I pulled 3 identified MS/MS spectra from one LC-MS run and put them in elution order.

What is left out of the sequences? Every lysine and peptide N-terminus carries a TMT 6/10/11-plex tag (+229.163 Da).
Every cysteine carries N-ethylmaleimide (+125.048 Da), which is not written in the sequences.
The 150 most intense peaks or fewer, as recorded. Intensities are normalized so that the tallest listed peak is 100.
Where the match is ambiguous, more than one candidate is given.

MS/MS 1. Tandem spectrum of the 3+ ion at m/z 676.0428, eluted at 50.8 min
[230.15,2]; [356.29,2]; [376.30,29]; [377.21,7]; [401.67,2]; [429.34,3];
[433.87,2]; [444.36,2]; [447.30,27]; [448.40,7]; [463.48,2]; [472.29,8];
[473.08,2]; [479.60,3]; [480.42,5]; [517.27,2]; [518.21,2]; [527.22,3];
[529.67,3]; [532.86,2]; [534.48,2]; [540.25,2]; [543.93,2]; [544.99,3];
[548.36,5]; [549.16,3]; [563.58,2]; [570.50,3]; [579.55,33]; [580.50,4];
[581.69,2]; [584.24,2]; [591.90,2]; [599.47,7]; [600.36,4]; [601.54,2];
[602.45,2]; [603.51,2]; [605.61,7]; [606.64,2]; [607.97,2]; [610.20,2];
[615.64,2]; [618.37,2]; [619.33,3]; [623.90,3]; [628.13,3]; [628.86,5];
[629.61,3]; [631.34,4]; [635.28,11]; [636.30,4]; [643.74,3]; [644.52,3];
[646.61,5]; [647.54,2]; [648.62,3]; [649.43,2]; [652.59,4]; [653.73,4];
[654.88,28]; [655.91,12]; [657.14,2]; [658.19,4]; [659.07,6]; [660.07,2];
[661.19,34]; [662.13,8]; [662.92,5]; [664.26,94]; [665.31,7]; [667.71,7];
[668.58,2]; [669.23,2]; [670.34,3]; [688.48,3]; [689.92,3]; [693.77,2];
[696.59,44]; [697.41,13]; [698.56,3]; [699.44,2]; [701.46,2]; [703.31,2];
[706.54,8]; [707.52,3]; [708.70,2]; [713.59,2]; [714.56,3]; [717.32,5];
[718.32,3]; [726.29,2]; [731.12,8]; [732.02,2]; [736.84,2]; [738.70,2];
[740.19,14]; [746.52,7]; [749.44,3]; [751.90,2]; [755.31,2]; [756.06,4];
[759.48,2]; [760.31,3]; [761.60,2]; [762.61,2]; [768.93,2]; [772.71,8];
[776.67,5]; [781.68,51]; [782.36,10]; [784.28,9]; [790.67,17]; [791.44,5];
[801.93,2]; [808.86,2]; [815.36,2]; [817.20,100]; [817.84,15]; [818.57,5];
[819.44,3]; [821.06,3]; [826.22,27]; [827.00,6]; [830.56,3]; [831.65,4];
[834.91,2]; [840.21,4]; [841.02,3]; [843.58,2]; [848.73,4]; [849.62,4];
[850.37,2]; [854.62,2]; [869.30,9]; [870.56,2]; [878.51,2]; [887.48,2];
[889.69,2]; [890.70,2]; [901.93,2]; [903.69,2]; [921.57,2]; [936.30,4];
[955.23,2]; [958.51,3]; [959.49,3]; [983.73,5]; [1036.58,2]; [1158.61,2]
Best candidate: MVGDVVGAQAYASTAK
Assignment confidence: good
Other possibilities: none close
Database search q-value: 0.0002
Taxon: Mus musculus
Peak assignments: 817.20 is b15-H2O²⁺, 781.68 is b14-H2O²⁺, 696.59 is b12²⁺, 661.19 is b11²⁺, 579.55 is b10²⁺, 376.30 is y1, 447.30 is y2, 826.22 is b15²⁺, 790.67 is b14²⁺, 740.19 is b13²⁺, 635.28 is y4, 869.30 is y6, 784.28 is y14²⁺, 706.54 is y5, 731.12 is b13-H2O²⁺ or b5, 448.40 is y2+i, 377.21 is y1+i, 548.36 is y3, 636.30 is y4+i, 707.52 is y5+i, 958.51 is b8, 830.56 is b6, 517.27 is b3

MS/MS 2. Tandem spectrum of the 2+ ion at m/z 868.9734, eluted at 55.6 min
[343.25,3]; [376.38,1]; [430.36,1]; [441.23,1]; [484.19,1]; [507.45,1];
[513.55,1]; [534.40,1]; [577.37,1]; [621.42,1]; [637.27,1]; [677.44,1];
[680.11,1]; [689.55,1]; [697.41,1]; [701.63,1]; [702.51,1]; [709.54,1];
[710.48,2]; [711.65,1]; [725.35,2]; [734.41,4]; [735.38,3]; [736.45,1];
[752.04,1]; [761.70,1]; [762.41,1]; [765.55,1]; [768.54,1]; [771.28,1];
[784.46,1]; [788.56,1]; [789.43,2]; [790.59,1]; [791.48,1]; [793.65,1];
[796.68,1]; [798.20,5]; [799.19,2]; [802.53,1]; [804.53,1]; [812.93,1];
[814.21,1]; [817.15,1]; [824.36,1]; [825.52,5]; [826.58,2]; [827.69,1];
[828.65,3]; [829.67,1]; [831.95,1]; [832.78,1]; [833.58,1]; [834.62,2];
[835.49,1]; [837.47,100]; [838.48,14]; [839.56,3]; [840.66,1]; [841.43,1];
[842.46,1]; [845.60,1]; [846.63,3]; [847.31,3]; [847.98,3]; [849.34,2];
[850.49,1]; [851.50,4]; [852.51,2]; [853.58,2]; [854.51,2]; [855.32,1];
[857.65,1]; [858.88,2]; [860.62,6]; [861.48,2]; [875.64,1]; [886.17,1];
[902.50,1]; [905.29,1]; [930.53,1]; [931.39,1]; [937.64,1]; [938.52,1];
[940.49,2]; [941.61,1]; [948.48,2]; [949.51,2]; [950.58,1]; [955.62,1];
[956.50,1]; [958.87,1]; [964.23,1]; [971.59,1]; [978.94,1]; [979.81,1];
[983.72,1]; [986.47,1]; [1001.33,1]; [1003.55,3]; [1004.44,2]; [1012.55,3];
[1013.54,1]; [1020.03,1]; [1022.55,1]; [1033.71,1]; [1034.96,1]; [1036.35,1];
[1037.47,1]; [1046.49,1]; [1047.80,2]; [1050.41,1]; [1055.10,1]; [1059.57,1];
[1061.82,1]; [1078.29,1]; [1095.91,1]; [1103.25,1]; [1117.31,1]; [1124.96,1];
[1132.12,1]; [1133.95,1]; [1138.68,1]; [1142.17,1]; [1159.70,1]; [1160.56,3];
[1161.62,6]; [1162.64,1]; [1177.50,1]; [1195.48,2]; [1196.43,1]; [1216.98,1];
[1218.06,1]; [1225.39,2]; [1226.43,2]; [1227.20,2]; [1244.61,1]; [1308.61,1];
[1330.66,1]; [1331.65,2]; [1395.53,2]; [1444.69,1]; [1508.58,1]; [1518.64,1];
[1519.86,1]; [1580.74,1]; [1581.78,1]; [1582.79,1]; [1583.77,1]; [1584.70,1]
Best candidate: ISM(ox)PDVDLNMK
Assignment confidence: good
Other possibilities: none close
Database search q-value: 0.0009
Taxon: Mus musculus
Peak assignments: 734.41 is y4, 1003.55 is b7, 1160.56 is y8, 343.25 is b1, 1004.44 is b7+i

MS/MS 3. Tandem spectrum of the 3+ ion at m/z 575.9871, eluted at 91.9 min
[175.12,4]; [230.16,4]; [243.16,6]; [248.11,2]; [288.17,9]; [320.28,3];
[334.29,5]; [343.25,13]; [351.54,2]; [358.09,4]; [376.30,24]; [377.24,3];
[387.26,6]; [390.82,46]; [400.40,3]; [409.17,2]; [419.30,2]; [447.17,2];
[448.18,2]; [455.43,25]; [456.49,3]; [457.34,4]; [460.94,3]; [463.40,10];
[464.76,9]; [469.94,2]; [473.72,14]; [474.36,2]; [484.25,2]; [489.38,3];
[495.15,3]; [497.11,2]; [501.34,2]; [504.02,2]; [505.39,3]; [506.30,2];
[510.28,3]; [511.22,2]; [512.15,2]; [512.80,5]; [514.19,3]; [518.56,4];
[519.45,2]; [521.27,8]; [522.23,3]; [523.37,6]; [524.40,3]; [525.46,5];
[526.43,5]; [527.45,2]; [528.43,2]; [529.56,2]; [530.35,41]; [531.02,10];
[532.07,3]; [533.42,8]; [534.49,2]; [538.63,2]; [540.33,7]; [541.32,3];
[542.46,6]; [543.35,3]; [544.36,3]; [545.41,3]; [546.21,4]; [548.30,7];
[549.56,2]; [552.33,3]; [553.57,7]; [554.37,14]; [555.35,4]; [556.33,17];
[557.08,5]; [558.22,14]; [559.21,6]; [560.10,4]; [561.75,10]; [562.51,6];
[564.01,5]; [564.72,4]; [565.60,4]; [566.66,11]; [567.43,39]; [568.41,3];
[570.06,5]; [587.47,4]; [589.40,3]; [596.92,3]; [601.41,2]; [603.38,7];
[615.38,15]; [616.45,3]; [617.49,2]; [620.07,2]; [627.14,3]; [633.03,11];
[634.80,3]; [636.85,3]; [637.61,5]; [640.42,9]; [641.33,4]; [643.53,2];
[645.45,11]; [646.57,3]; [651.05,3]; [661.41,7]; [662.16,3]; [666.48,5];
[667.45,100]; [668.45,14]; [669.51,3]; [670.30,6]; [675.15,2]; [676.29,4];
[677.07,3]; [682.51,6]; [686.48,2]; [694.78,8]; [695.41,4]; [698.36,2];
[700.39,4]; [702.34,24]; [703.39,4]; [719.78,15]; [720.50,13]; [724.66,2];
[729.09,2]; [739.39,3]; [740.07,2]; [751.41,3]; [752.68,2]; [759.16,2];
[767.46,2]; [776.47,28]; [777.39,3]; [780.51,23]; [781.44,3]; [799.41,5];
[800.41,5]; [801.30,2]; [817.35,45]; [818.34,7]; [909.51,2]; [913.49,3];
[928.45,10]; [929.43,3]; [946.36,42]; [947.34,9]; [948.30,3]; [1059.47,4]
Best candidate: IPGGIIEDSCVLR
Assignment confidence: firm
Other possibilities: none close
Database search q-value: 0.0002
Taxon: Mus musculus
Peak assignments: 667.45 is b5, 390.82 is b6²⁺, 817.35 is y6, 946.36 is y7, 530.35 is y8²⁺, 776.47 is b12²⁺, 455.43 is b7²⁺, 702.34 is y5, 780.51 is b6, 556.33 is b9²⁺, 615.38 is y4 or y10²⁺, 719.78 is b11²⁺, 668.45 is b5+i, 554.37 is b4, 473.72 is y7²⁺, 343.25 is b1, 928.45 is y7-H2O, 464.76 is y7-H2O²⁺, 288.17 is y2, 947.34 is y7+i, 521.27 is y8-H2O²⁺, 818.34 is y6+i, 387.26 is y3, 1059.47 is y8, 555.35 is b4+i, 703.39 is y5+i, 175.12 is y1, 781.44 is b6+i, 909.51 is b7

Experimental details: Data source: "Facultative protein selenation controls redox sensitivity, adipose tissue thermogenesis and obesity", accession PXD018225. Sample origin: Mus musculus. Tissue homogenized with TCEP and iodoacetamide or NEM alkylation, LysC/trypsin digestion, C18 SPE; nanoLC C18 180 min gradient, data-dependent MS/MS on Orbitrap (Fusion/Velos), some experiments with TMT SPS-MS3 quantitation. Enzyme: trypsin. Acquired on LTQ Orbitrap Velos with CID. Fragment masses are of low resolution, good to about 0.5 m/z.